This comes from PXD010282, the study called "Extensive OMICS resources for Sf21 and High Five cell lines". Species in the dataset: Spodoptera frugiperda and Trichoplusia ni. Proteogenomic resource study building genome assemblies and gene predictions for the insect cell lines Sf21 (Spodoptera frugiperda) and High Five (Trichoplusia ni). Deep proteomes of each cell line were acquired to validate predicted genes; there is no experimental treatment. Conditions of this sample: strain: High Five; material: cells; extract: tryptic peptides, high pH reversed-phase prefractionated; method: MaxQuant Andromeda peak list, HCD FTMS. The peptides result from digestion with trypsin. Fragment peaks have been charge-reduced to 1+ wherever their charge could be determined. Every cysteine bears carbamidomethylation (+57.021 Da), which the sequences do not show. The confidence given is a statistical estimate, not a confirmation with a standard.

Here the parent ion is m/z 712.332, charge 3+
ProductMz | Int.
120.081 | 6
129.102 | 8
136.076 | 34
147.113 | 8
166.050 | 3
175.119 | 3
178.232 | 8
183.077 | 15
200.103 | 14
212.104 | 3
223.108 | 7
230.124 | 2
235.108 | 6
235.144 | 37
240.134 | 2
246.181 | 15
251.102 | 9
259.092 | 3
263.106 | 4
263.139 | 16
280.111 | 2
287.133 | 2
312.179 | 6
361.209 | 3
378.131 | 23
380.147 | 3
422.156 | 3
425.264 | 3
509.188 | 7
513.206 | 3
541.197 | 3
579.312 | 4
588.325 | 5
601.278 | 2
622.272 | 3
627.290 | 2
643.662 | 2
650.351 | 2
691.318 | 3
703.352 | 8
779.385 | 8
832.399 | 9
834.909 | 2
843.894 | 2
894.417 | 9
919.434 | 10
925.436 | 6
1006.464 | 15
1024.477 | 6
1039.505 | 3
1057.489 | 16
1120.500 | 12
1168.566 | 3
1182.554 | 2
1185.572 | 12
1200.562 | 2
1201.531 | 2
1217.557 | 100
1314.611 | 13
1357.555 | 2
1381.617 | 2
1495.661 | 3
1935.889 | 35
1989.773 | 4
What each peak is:
m/z 120.081: Imm-F
m/z 129.102: y1-18
m/z 136.076: Imm-Y
m/z 147.113: y1
m/z 183.077: b2-17
m/z 200.103: b2
m/z 246.181: y2
m/z 287.133: b3
m/z 361.209: y3
m/z 380.147: int SYE
m/z 422.156: int YEE
m/z 509.188: int SYEE
m/z 579.312: y5
m/z 650.351: y6
m/z 779.385: y7
m/z 894.417: y8
m/z 1057.489: y9
m/z 1168.566: y10-17
m/z 1185.572: y10
m/z 1314.611: y11
m/z 1935.889: y16
Top hit: AQSYEEIEKYDEAFADVK (confident, 99%)
Modified residues: none | Monoisotopic mass: 2133.9742 Da | Backbone bonds with an ion: 12 of 17 | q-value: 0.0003 | Neutral mass: 2133.974 Da | Order not shown by the fragments: A1-Q2, Y4-I7, F14-A15